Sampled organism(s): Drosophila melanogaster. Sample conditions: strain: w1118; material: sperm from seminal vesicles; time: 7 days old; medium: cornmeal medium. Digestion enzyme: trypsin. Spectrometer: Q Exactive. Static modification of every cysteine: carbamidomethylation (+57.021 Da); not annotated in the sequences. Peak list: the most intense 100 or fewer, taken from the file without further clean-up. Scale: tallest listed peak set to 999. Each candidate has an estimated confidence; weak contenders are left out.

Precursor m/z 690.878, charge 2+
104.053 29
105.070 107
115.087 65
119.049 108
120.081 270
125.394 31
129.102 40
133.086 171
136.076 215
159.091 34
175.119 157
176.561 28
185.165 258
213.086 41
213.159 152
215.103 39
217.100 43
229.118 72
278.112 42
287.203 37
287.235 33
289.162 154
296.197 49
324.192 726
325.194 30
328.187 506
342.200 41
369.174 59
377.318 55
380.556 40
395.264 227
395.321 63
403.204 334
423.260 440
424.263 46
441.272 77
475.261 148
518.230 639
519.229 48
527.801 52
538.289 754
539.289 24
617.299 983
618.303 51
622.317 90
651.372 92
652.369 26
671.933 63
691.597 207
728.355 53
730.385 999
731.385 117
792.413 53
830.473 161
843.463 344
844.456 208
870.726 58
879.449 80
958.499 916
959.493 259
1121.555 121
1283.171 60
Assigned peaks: 175.119 y1 | 185.165 internal VL-CO | 213.159 internal VL | 215.103 internal VD | 229.118 internal DL | 289.162 y2 | 296.197 a3 | 324.192 b3 | 325.194 b3 13C | 328.187 internal LVD | 342.200 internal DLL | 395.264 a4 | 403.204 y3 | 423.260 b4 | 424.263 b4 13C | 441.272 internal LVDL | 518.230 y4 | 519.229 y4 13C | 538.289 b5 | 539.289 b5 13C | 617.299 y5 | 618.303 y5 13C | 651.372 b6 | 730.385 y6 | 731.385 y6 13C | 843.463 y7 | 958.499 y8
Hits: {"(pyro)-QVLVDLLVDNNR": "99%"}
Modifications: cyclisation to pyroglutamate on the N-terminus | Elemental formula: C60H101N17O20 | Calculated mass: 1379.7409 Da | Cleavages seen: 9 of 11 | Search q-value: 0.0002 | Source protein: MIP05510p (CG12973, Q9VP43) | Residues: 972-983 | Observed mass: 1379.741 Da | Residues the ladder does not order: Q1-L3